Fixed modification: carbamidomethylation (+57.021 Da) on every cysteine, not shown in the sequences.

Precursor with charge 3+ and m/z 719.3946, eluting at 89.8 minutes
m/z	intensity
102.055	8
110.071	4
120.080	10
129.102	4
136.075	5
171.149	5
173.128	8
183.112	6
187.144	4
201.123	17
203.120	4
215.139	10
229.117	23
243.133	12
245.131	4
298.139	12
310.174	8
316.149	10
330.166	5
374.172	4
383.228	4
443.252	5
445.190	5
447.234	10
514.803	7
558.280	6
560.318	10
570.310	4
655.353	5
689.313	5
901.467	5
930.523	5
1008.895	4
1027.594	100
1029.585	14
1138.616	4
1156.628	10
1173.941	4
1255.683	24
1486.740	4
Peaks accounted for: y2 +YK = 310.174 | y3 +H = 447.234 | y4 +L = 560.318 | y8 = 930.523 | y9 +P = 1027.594 | y10 +E = 1156.628 | y11 +V = 1255.683 | b2 +ID = 229.117 | b3 +S = 316.149 | b5 +LE = 558.280 | b8 +LMV = 901.467 | y1-18 = 129.102 | y10-18 = 1138.616 | y10-17^2+ = 570.310 | b3-18 = 298.139 | a2 = 201.123 | internal-LE-28 = 215.139 | internal-LE = 243.133 | internal-LM = 245.131 | internal-SLE = 330.166 | internal-ELM = 374.172 | internal-SLEL = 443.252 | internal-DSLE = 445.190 | immonium E = 102.055 | immonium H = 110.071 | immonium Y = 136.075
What it could be:
- IDSLELMVVEPGSLILHYK [very strong]
Chemical formula: C99H162N22O29S
Monoisotopic mass: 2155.1599 Da
Error: +1.0 ppm
Share of listed intensity explained: 79%
Bonds covered: 10 of 18
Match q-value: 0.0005
Protein: Coiled-coil domain-containing protein lobo (lobo, Q4V516)
Organism: Drosophila melanogaster
Precursor neutral mass: 2155.162 Da
Residues the ladder does not order: I1-D2, L4-E5, L6-V8, G12-I15, Y18-K19

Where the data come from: Organism of origin: Drosophila melanogaster. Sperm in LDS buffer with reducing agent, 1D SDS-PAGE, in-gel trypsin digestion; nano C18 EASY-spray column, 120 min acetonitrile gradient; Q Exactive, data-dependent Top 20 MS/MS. Experimental condition: strain: w1118; material: sperm from seminal vesicles; time: 7 days old; medium: cornmeal medium. Digestion was done with trypsin. What were the spectra measured on? Q Exactive.